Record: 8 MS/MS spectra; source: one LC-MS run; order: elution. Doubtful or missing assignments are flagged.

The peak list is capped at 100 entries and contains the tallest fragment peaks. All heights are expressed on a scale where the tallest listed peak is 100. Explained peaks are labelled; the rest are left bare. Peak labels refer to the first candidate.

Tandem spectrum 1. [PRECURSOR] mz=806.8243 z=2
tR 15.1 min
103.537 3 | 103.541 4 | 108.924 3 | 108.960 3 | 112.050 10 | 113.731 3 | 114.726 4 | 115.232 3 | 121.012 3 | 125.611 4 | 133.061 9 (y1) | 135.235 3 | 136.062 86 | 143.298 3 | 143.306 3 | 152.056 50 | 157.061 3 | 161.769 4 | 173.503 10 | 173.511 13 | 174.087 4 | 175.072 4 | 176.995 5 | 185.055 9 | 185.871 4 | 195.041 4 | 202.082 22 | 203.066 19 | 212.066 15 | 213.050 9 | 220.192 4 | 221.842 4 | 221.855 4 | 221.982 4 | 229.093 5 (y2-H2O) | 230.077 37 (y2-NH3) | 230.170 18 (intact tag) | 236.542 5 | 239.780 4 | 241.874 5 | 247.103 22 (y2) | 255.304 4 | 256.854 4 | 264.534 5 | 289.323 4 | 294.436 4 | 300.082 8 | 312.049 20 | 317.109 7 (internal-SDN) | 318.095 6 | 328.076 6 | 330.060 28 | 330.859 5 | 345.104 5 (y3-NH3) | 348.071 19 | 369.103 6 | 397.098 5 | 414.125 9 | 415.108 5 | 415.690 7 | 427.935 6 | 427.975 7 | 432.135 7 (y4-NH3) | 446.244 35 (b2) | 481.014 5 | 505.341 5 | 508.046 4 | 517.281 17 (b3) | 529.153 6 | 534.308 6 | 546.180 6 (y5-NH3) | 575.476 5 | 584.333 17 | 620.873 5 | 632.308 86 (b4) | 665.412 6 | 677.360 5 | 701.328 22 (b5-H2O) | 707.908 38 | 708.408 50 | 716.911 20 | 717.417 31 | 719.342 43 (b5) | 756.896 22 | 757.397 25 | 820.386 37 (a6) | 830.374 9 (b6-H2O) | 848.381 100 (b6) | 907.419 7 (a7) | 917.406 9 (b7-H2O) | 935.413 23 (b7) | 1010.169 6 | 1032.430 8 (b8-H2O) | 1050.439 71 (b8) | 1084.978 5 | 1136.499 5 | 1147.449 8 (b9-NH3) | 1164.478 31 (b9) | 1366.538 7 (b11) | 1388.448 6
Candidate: (+229.16)-TDADSESDNSDNN
Match confidence: 0.99
Monoisotopic mass: 1611.6335 Da
Precursor mass error: +0.3 ppm
Share of listed intensity explained: 45%
Backbone bonds with an ion: 10 of 12

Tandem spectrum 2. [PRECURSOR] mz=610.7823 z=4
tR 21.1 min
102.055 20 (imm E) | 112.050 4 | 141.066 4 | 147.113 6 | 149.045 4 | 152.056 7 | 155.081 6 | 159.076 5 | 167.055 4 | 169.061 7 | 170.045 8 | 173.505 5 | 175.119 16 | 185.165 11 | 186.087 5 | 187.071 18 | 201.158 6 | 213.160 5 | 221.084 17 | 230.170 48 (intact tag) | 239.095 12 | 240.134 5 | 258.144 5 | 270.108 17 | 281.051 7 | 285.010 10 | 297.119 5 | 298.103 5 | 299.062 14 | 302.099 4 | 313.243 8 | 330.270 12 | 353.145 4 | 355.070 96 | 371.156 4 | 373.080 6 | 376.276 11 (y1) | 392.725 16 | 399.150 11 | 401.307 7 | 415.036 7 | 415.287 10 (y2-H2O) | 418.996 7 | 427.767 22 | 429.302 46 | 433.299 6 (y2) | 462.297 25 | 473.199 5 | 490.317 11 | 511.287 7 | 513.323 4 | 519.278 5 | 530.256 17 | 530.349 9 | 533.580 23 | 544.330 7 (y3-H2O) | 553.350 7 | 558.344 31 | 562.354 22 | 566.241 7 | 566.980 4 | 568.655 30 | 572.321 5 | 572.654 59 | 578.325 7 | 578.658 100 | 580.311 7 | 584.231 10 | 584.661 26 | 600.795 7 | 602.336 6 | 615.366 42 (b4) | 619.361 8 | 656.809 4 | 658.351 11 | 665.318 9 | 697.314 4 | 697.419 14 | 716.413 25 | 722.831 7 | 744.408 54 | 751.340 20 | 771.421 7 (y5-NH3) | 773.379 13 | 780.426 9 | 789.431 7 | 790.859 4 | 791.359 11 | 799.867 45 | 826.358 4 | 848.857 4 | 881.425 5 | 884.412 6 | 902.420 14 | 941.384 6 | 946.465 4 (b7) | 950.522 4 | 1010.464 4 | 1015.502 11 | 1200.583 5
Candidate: (+229.16)-ANLSSDEDGSSDDEPEEGK(+229.16) picked at isotope +1
Match confidence: 0.35

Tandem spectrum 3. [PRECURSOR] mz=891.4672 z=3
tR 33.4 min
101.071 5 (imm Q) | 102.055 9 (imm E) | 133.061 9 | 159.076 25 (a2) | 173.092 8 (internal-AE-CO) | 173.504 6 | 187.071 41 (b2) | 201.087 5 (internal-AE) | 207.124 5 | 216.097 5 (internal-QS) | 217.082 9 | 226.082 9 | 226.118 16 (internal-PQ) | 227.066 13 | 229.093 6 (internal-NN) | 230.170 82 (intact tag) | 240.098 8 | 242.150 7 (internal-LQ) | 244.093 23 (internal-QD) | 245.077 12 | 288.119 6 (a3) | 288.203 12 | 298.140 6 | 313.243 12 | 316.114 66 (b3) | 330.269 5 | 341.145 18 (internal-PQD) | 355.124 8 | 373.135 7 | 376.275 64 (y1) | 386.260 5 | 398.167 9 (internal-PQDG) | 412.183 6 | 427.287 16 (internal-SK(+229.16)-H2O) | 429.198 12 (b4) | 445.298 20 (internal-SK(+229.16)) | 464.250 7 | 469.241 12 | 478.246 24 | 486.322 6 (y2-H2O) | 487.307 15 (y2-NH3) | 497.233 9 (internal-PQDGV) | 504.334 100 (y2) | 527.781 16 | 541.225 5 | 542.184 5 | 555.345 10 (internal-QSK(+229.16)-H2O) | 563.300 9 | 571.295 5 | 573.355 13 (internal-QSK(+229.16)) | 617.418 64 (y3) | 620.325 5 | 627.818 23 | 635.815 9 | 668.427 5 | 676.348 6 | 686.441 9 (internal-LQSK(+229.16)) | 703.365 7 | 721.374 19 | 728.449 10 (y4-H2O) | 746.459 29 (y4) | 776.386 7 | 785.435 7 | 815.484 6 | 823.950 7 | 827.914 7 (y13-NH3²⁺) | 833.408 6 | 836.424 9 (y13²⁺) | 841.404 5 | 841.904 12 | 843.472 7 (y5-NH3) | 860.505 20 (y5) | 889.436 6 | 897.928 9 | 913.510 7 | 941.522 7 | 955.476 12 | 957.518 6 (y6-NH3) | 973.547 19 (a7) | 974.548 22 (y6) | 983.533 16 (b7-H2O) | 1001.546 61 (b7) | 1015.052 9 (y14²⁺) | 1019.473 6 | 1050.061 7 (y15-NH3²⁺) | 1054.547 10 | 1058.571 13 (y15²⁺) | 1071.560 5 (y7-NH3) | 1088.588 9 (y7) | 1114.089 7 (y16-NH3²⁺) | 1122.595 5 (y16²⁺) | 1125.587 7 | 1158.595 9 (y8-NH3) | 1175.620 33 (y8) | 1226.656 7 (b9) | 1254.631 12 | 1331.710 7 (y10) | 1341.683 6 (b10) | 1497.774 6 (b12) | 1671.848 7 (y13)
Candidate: DAELQSK(+229.16)PQDGVSNNNEIQK(+229.16)
Match confidence: 0.99
Monoisotopic mass: 2671.3819 Da
Precursor mass error: -0.8 ppm
Share of listed intensity explained: 71%
Backbone bonds with an ion: 16 of 19

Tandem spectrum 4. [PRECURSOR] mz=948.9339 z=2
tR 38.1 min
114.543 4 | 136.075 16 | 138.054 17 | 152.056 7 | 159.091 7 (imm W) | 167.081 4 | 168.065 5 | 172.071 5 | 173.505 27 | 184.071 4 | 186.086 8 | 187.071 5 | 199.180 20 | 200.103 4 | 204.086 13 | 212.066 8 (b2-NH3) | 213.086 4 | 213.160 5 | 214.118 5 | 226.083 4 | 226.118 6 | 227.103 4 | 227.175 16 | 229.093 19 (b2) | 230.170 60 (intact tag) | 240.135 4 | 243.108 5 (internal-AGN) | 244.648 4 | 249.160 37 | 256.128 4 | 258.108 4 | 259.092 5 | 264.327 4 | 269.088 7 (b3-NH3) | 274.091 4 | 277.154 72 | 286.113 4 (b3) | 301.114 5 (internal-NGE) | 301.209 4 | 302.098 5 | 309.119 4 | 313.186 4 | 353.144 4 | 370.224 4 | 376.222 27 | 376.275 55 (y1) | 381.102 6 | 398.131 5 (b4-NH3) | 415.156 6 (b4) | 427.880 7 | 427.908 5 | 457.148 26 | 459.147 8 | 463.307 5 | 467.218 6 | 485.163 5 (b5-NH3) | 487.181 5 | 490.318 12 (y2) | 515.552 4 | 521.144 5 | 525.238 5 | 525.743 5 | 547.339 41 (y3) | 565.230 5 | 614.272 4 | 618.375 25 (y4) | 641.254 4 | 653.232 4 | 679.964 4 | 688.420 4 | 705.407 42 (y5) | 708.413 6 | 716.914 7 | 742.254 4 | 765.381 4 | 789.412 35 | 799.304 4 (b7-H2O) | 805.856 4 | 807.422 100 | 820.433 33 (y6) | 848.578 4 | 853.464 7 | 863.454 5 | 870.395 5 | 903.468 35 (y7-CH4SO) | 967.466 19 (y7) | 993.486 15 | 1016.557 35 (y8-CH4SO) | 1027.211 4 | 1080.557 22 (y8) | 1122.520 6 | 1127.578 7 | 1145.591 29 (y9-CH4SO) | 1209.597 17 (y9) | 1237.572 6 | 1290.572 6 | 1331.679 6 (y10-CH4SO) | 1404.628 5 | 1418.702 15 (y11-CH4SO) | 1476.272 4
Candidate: NNGESWELM(+15.99)DSAGNK(+229.16)
Match confidence: 0.99
Monoisotopic mass: 1895.8522 Da
Precursor mass error: +0.5 ppm
Share of listed intensity explained: 42%
Backbone bonds with an ion: 12 of 14

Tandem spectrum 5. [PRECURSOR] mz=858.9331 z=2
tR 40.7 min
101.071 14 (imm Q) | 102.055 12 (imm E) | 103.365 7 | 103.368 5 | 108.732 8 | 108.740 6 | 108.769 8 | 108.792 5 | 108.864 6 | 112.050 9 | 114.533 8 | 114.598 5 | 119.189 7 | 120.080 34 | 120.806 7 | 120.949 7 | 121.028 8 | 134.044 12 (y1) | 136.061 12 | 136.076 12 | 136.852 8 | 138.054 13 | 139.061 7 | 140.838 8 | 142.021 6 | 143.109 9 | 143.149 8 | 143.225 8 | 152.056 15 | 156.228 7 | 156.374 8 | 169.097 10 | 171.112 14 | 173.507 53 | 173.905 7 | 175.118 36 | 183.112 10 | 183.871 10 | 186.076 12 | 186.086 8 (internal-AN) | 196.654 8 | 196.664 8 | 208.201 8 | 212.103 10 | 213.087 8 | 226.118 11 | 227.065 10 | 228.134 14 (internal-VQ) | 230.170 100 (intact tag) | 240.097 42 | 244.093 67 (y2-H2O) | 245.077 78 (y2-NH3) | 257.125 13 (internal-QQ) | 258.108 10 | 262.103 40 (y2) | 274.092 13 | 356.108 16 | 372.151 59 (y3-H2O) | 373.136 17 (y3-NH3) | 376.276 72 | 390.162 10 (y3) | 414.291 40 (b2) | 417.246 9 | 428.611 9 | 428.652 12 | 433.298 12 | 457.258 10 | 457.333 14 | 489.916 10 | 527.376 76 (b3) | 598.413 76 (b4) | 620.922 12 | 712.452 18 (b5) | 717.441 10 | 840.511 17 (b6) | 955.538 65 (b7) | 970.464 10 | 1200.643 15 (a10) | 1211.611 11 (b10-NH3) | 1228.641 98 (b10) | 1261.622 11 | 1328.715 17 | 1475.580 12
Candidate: (+229.16)-ALLANQDSGEVQQD
Match confidence: 0.99
Monoisotopic mass: 1715.8529 Da
Precursor mass error: -0.7 ppm
Share of listed intensity explained: 53%
Backbone bonds with an ion: 10 of 13

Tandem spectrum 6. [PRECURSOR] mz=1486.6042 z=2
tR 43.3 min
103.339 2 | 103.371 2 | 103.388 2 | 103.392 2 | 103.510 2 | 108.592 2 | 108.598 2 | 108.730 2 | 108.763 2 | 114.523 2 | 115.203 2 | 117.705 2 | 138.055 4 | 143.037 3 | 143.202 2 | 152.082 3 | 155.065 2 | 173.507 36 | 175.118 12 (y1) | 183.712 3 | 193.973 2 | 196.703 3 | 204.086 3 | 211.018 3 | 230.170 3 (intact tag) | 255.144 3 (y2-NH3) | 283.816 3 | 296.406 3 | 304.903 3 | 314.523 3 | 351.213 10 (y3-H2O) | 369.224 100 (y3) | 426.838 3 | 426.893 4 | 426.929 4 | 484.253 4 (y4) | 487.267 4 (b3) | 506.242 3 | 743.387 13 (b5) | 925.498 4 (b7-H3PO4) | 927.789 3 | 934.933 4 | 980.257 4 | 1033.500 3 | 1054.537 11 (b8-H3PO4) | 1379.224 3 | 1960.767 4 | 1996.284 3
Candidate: (+229.16)-AGEQQLS(+79.97)EPEDM(+15.99)EMEAGDTDDPPR
Match confidence: 0.45
Competing matches: (+229.16)-AGEQQLS(+79.97)EPEDMEM(+15.99)EAGDTDDPPR (0.35)

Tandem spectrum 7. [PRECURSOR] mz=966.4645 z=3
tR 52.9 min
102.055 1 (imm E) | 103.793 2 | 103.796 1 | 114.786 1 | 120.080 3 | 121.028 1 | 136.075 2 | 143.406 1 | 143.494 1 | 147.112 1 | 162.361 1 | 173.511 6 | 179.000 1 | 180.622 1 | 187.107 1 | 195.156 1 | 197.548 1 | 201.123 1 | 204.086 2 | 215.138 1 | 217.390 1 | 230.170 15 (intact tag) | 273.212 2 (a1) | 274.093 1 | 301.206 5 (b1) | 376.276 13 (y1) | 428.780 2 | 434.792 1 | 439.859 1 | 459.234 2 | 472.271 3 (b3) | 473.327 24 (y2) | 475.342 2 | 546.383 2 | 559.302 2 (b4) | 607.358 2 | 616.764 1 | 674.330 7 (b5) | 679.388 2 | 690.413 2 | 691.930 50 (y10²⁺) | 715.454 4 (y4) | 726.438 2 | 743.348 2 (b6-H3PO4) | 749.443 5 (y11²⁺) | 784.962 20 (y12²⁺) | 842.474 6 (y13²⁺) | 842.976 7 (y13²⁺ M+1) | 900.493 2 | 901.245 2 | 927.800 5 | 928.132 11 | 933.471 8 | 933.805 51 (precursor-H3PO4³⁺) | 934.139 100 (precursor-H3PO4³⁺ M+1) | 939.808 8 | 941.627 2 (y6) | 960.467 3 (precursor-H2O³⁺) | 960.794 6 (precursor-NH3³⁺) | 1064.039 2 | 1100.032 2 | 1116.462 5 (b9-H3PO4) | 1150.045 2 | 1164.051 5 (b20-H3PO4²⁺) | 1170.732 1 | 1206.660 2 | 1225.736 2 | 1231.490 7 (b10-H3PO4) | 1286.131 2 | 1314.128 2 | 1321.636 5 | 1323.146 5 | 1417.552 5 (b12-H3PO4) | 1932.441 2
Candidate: (+229.16)-AGNSDS(+79.97)EEDDAN(+0.98)GRVELILEPK(+229.16)
Match confidence: 0.90
Monoisotopic mass: 2896.3745 Da
Precursor mass error: -1.0 ppm
Share of listed intensity explained: 76%
Backbone bonds with an ion: 12 of 21

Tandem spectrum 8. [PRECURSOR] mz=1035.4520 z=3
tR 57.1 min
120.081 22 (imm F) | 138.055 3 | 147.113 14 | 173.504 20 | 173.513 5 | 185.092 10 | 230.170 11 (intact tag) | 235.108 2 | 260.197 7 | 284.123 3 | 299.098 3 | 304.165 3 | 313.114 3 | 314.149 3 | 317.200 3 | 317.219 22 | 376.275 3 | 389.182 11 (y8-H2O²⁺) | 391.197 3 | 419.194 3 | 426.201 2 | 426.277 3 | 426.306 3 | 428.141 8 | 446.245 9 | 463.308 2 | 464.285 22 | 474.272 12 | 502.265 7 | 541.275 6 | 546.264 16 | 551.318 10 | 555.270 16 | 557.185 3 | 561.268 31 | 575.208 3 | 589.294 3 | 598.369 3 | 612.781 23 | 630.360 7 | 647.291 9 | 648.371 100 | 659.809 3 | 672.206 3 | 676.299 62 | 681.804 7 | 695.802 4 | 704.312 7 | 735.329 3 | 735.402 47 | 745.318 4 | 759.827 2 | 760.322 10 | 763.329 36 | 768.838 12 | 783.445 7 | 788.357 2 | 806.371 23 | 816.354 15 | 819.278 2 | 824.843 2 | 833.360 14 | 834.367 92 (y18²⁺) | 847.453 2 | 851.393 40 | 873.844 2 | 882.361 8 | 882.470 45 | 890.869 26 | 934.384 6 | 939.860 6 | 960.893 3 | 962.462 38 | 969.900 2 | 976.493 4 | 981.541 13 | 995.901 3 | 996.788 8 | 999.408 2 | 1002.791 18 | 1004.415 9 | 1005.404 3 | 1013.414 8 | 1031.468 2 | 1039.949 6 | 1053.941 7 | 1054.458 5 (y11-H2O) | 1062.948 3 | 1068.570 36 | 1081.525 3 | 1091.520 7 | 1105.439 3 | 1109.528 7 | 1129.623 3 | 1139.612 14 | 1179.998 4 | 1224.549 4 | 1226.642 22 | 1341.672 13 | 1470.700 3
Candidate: (+229.16)-GGSSYSGGGYGGGYSSGGYGSGGYGGSANSFR picked at isotope +1
Match confidence: 0.60
Competing matches: (+229.16)-C(+57.02)YTQSHSAQVMEDFEERQNADSSR (0.15)

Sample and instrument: Derived from Homo sapiens. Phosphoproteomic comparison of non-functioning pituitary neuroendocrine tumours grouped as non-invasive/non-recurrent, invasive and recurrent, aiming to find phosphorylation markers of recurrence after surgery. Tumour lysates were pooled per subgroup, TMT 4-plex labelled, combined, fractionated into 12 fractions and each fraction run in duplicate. Sample details: material: pituitary tumour tissue; clinical group: non-functioning pituitary tumour; extract: TiO2 phosphopeptide enrichment; tmt channels: non-invasive/non-recurrent (126), invasive (127, 129), recurrent (130); fraction: bRPLC fraction 7. Protein digestion was performed with trypsin. Fragment spectra were generated by HCD and measured on LTQ Orbitrap.